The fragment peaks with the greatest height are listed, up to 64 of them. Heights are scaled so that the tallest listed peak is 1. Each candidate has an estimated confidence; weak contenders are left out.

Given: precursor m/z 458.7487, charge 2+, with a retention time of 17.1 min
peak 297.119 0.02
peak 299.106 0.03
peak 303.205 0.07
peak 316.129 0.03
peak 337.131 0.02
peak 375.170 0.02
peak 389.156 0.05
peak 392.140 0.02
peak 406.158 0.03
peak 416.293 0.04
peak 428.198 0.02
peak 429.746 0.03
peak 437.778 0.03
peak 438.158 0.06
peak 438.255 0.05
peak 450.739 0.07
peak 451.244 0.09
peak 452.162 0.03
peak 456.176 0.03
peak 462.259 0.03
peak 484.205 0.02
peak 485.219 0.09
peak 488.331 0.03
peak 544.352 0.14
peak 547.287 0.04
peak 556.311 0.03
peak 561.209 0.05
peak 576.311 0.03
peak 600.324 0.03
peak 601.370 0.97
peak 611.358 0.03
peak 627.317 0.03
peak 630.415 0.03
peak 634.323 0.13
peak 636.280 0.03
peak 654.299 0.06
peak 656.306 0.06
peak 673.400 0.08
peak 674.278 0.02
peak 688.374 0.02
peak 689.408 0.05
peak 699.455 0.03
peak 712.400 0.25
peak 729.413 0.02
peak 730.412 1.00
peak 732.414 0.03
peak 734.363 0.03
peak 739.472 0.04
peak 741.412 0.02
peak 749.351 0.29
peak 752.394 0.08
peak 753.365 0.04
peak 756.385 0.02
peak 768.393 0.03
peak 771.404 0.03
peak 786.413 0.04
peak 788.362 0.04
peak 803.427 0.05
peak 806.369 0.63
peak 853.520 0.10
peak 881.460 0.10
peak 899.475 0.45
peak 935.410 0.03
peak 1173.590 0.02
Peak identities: 303.21 is y3; 416.29 is y4; 544.35 is y6; 601.37 is y7; 730.41 is y8; 316.13 is b2; 712.40 is y8-H2O
Candidates:
1) WEGGALGVK | very high, 99%
Formula: C42H65N11O12
Calculated mass: 915.4814 Da
Precursor mass error: +1.6 ppm
Share of listed intensity explained: 41%
Cleavages seen: 5 of 8
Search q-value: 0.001

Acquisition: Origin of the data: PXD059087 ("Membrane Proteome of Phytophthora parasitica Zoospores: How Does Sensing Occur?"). The sample was prepared from Phytophthora nicotianae. Sample details: material: zoospore flagella membrane fraction; time: zoospore stage; medium: V8 liquid medium, then 2% water agar for 7 days, zoospores released in water; extract: membrane-enriched (Mem-PER), SDS-PAGE gel band in-gel tryptic digest. Protease used: trypsin. Acquisition instrument: timsTOF Pro.